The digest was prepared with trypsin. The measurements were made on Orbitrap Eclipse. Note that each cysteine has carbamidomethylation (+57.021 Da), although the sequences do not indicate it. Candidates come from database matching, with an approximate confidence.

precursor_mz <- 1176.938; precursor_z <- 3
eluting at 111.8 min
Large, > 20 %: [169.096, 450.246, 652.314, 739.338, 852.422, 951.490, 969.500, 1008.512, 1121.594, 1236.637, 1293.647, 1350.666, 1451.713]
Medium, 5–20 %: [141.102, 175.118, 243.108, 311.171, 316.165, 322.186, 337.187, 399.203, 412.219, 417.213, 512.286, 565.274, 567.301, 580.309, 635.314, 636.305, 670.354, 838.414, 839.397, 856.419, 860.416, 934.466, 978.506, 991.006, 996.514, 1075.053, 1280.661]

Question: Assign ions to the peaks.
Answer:
ion	m/z
y_1	175.118
y_2	322.186
y_3	450.246
y_4	565.274
y_6	739.338
y_7	852.422
y_8	951.490
y_9	1008.512
y_10	1121.594
y_12	1293.647
y_13	1350.666
y_14	1451.713
y_19^2	991.006
y_21^2	1075.053
y_26^2	1280.661
b_3	243.108
b_7	670.354
b_9	856.419
b_10	969.500
y_8-NH3	934.466
b_9-H2O	838.414
b_9-NH3	839.397
PA-CO internal	141.102
PA internal	169.096
PAF internal	316.165
PAPA internal	337.187
PAVGS internal	412.219
PAFT internal	417.213

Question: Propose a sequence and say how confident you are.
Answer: GNAINTVGELPAVGSPAPAFTLTGGDLGVISSDQFR (99%)

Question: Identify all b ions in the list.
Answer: b3, b7, b9 and b10.